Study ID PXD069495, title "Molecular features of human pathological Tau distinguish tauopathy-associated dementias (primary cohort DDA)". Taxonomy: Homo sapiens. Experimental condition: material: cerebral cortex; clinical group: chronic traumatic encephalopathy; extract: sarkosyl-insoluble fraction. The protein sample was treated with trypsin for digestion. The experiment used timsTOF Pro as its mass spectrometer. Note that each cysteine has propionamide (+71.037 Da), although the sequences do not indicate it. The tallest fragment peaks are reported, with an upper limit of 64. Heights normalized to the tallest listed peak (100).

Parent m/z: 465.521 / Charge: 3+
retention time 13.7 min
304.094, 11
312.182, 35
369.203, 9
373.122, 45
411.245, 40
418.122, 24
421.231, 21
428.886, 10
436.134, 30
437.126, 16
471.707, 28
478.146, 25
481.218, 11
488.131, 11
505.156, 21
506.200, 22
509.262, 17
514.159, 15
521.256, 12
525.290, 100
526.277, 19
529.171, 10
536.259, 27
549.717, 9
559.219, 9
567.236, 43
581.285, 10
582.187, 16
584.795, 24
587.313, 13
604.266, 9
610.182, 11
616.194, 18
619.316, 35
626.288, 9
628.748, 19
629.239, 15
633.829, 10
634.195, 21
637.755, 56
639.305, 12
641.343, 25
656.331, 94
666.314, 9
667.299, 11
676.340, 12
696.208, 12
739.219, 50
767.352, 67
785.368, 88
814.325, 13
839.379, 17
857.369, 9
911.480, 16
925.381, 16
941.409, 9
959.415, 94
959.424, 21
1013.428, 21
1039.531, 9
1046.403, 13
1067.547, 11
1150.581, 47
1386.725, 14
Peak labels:
mz,ion
312.182,y2
411.245,y3
525.290,y4
656.331,y5
785.368,y6
959.415,y7
567.236,y8^2
436.134,b3
610.182,b4
739.219,b5
639.305,y5-NH3
767.352,y6-H2O
941.409,y7-H2O
471.707,y7-NH3^2
418.122,b3-H2O
582.187,a4
304.094,internal-CE
478.146,internal-CCE
Possible peptides:
  CSCCEMNVHR, probability 99%
Monoisotopic mass: 1393.5359 Da; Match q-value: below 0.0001; From protein: Protein kinase C gamma type (PRKCG, P05129); Residues: 131-140; Species: Homo sapiens; Measured neutral mass: 1393.541 Da